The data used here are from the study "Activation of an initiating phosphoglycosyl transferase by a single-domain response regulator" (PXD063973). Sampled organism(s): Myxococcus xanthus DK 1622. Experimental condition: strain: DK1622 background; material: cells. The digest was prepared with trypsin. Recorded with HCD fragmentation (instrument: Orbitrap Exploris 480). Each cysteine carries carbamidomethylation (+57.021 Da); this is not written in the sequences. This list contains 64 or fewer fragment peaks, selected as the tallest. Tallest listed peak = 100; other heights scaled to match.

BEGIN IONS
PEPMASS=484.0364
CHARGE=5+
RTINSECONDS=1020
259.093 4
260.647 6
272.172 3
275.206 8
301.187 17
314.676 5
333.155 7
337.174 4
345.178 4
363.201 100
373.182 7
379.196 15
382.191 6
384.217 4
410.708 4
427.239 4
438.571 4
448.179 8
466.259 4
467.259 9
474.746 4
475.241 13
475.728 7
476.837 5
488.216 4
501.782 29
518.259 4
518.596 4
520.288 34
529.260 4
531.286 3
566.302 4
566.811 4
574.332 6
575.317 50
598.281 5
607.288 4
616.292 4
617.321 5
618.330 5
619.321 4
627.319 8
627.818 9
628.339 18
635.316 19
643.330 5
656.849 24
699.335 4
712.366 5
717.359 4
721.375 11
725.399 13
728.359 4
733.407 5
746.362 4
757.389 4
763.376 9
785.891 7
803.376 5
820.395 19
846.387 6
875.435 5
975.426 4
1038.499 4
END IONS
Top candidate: TDKPSSTEEEYFAREEIEKK (99%)
PTMs: none | Molecular formula: C104H162N26O40 | Precursor mass error: +0.6 ppm | Cleavages seen: 10 of 19 | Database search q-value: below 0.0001 | Protein: Transcription factor zinc-finger domain-containing protein (MXAN_1461, Q1DCA5) | Residues: 11-30 | Species: Myxococcus xanthus | Precursor neutral mass: 2415.146 Da | Order taken from the database: T1-K3, P4-S5, T7-E8, R14-E18
Peak labels: y9++ 575.317, y8++ 501.782, y10++ 656.849, y11++ 721.375, y2 275.206, y12++ 785.891, b8 846.387, b6-H2O 598.281, y11-H2O++ 712.366, y7++ 466.259, b6 616.292, b9 975.426, b9++ 488.216, y9-NH3++ 566.811, b7-H2O 699.335, b3 345.178, b5 529.260